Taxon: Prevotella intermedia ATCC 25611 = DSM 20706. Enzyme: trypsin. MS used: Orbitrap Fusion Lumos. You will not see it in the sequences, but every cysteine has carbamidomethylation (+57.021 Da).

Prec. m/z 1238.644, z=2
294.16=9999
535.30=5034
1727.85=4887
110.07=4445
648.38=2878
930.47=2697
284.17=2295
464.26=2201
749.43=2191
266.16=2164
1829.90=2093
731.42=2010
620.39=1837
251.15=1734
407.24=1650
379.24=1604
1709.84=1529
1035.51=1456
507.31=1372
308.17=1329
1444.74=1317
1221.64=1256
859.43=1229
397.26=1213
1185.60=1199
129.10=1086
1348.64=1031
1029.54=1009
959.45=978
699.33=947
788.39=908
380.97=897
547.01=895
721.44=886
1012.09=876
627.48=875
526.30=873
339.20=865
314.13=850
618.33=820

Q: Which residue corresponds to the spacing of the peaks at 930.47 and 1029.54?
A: Gap: 99.07 | Match: valine (V) | Residue mass: 99.07

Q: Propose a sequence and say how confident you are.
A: VGHIGALTPADNSTLVAAFDELHK
Confidence in the match: near certain
Lower-ranked matches: nothing close

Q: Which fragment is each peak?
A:
mz,ion
110.07,immonium H
129.10,a_2
251.15,int HI
266.16,a_3
284.17,y_2
294.16,b_3
308.17,int GHI
379.24,y_3-H2O
397.26,y_3
407.24,b_4
464.26,b_5
507.31,a_6
526.30,y_4
535.30,b_6
620.39,a_7
648.38,b_7
721.44,a_8
731.42,b_8-H2O
749.43,b_8
788.39,y_6
859.43,y_7
930.47,y_8
1029.54,y_9
1444.74,y_13
1709.84,y_16-H2O
1727.85,y_16

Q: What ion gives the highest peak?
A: The peak at m/z 294.16 is assigned to b_3, which represents the first 3 residues (VGH), charge 1+.